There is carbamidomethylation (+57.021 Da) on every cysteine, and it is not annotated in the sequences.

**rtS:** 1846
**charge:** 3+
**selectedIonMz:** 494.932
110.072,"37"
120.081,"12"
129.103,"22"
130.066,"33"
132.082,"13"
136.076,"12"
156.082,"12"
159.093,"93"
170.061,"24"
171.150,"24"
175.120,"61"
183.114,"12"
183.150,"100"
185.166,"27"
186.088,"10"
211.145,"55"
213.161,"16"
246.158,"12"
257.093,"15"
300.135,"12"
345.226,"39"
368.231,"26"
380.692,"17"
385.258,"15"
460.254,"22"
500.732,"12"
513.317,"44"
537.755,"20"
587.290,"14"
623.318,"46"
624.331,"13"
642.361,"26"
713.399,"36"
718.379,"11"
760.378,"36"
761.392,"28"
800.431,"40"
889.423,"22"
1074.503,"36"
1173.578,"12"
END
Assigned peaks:
ion	m/z
y1 +R	175.120
y2 +A	246.158
y3 +V	345.226
y4 +D	460.254
y5 +Y	623.318
y6 +H	760.378
y6++	380.692
y7 +E	889.423
y9 +GQ	1074.503
y9++	537.755
y10 +V	1173.578
y10++	587.290
b2 +PL	211.145
y8-NH3++	500.732
a2	183.150
internal-LV-CO	185.166
internal-GQ	186.088
internal-LV	213.161
imm. H	110.072
imm. Y	136.076
What it could be:
1. PLVVGQEHYDVAR	0.99
PTMs: none; Formula: C66H103N19O20; Calculated monoisotopic mass: 1481.7627 Da; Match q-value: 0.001

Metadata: Proteolytic enzyme: trypsin. Acquisition details: instrument LTQ Orbitrap Elite, fragmentation HCD.